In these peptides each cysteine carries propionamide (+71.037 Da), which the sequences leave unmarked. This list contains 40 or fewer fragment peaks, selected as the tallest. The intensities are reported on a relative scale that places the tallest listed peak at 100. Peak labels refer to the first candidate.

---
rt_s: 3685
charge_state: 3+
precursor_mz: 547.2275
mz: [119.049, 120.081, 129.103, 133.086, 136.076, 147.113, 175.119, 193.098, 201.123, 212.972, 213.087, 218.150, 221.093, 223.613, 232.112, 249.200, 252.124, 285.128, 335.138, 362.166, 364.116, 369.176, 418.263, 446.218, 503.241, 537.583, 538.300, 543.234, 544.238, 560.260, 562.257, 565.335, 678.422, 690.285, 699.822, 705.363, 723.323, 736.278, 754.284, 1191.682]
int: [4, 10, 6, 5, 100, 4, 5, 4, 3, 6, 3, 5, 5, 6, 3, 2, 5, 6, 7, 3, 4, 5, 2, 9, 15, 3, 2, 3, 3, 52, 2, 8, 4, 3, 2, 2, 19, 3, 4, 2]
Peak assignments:
- 120.081: imm F
- 136.076: imm Y
- 175.119: y1
- 221.093: a2
- 223.613: y3++
- 252.124: y4++
- 362.166: y6++
- 364.116: b3
- 446.218: y3
- 503.241: y4
- 543.234: y5-NH3
- 560.260: y5
- 690.285: b6-CH4SO
- 723.323: y6
- 736.278: b6-H2O
- 754.284: b6
Best match: TM(ox)DWFGYYGGPCR, 99%
Modifications: oxidation on M2
Molecular formula: C74H98N18O21S2
Explained intensity: 72%
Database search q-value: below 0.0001
Precursor neutral mass: 1638.661 Da

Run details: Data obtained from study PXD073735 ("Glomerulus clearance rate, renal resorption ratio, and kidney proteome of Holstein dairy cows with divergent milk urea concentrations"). Sample: Bos taurus. The digestion used trypsin. Data acquired on Q Exactive HF.